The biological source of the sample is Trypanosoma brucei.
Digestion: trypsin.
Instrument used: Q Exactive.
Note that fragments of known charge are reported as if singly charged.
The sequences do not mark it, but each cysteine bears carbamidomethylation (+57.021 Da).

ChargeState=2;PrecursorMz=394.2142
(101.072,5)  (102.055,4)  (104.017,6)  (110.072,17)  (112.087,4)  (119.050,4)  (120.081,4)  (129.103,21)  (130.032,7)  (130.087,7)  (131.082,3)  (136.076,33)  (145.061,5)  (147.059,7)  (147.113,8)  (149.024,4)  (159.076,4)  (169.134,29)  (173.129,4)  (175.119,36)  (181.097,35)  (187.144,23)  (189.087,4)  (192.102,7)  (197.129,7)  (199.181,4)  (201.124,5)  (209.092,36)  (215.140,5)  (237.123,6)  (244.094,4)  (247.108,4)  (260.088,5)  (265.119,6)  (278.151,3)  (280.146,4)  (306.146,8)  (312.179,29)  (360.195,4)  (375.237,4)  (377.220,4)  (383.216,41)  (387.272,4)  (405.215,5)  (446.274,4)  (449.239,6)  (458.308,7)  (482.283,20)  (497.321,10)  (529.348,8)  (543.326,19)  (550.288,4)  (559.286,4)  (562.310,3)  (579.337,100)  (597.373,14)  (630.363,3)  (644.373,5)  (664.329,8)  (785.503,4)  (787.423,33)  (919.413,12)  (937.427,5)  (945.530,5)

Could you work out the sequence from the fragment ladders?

A neutral mass of 786.414 Da follows from the precursor at m/z 394.2142 with charge 2+.

Starting from water plus a proton (19.018), the y series reads from the C-terminus:
y1 175.119: +156.101 = R
y2 312.179: +137.060 = H
y3 383.216: +71.037 = A
y4 482.283: +99.067 = V
y5 579.337: +97.054 = P
Last y ion to whole peptide (MH+): 208.08 = tentatively A + H, order unknown

b series, reading in from the N-terminus, initial value a proton (1.007):
b2 209.092: +208.085 = tentatively A + H, order unknown
b3 306.146: +97.054 = P
b4 405.215: +99.069 = V
MH+ minus water minus the last b ion: 364.20 = a gap, left open

Result: [gap 208.085]PVAHR, incomplete where a mass is shown.

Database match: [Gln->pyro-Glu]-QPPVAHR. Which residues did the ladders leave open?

- [Gln->pyro-Glu]-QP: calculated 208.085, observed 208.085
Whole peptide: calculated 786.414 Da, measured 786.414.

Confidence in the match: 99%
Ion assignments:
  579.337 y5
  383.216 y3
  175.119 y1
  209.092 b2
  181.097 a2
  787.423 p
  169.134 int. PV-CO
  312.179 y2
  482.283 y4
  110.072 immonium H
  306.146 b3
  197.129 int. PV
  101.072 immonium Q
  405.215 b4
  377.220 a4
  112.087 immonium R-NH3
  278.151 a3
  562.310 y5-NH3